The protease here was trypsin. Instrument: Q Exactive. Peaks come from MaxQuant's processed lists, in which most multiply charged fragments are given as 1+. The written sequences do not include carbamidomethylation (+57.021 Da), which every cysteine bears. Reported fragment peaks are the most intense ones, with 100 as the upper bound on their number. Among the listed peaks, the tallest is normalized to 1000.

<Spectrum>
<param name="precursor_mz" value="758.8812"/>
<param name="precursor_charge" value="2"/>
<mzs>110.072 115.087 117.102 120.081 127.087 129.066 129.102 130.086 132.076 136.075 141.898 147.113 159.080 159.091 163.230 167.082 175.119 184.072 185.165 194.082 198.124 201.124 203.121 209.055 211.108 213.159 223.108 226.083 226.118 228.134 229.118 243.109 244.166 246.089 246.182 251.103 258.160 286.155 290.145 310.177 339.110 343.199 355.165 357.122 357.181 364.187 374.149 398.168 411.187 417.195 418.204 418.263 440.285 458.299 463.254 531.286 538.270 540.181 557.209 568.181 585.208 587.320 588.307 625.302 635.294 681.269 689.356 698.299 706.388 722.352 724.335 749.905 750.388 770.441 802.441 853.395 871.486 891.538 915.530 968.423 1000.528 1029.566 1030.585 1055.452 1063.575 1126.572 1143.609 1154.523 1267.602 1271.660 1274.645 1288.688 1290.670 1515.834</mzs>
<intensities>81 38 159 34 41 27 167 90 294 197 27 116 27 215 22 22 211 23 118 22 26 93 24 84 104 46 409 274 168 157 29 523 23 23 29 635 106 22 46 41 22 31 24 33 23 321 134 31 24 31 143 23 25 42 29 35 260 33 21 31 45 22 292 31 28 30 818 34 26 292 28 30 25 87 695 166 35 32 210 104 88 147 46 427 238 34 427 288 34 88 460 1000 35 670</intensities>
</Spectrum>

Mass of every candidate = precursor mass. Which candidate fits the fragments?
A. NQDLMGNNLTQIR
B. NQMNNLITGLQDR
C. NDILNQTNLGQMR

It's B: NQMNNLITGLQDR. The b and y ion matches total 3 for A, 13 for B and 1 for C.

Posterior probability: 99%
Identified fragments:
- 689.356: y6
- 802.441: y7
- 243.109: b2
- 1274.645: y11
- 1143.609: y10
- 588.307: y5
- 226.083: b2-NH3
- 175.119: y1
- 915.530: y8
- 1029.566: y9
- 418.204: y3
- 374.149: b3
- 290.145: y2
- 585.208: b5-NH3
- 531.286: y4
- 1126.572: y10-NH3
- 698.299: b6-NH3
- 357.122: b3-NH3